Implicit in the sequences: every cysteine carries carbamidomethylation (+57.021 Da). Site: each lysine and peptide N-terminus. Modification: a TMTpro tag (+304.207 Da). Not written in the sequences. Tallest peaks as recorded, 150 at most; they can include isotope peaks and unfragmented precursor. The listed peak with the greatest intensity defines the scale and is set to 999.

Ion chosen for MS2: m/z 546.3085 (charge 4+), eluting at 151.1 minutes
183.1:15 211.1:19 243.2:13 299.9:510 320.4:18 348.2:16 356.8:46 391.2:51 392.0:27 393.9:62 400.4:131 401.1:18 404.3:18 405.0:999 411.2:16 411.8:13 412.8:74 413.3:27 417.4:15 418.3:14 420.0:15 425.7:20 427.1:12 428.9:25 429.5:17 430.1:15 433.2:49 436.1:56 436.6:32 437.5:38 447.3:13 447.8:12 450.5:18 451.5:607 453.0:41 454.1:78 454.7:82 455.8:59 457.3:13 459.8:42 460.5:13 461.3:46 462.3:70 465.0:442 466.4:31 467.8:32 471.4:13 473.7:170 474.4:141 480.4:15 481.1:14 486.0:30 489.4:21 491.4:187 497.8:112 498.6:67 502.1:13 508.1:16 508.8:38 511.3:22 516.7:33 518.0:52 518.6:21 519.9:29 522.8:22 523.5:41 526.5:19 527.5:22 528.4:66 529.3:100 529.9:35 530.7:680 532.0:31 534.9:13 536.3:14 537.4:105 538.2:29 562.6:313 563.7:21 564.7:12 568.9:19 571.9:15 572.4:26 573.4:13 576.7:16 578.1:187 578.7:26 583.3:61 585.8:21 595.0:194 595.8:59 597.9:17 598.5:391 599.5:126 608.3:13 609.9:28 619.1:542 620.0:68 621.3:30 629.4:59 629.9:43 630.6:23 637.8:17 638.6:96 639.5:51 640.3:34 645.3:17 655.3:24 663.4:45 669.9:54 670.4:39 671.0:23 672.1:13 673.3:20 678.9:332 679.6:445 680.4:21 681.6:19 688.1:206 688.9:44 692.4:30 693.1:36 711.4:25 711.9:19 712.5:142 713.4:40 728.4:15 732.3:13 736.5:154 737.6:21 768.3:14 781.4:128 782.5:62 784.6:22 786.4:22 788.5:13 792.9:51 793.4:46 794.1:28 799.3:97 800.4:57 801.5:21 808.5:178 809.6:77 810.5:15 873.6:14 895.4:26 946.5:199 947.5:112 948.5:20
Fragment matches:
m/z 451.5: y1 +K
m/z 598.5: y2 +F
m/z 299.9: y2(2+)
m/z 808.5: y4 +PL
m/z 405.0: y4(2+)
m/z 454.7: y5(2+) +V
m/z 497.8: y6(2+) +S
m/z 562.6: y7(2+) +E
m/z 619.1: y8(2+) +I
m/z 583.3: b2 +MF
m/z 712.5: b3 +E
m/z 799.3: b4 +S
m/z 400.4: b4(2+)
m/z 946.5: b5 +F
m/z 530.7: b6(2+) +I
m/z 595.0: b7(2+) +E
m/z 638.6: b8(2+) +S
m/z 688.1: b9(2+) +V
m/z 781.4: b4-H2O
m/z 678.9: b9-H2O(2+)
m/z 599.5: y2+i
m/z 713.4: b3+i
m/z 782.5: b4-H2O+i
m/z 800.4: b4+i
m/z 809.6: y4+i
m/z 947.5: b5+i
Ranking: {"MFESFIESVPLFK": "almost certain"}
Modifications: only the fixed ones | Chemical formula: C92[13C]14H162N16[15N]4O26S | Mass error: +0.4 ppm | Explained intensity: 55% | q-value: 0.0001 | Protein's organism: Mus musculus | Observed mass: 2181.205 Da

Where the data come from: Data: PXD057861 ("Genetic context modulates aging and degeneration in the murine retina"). Sample origin: Mus musculus. Sample details: material: retina; mixed conditions: nine mouse strains at 4, 12 and 18 months, both sexes, plus pooled carrier channel. Proteolysis was carried out with trypsin. Mass spectrometer Orbitrap Eclipse, fragmentation CID. Fragment masses are of low resolution, good to about 0.5 m/z.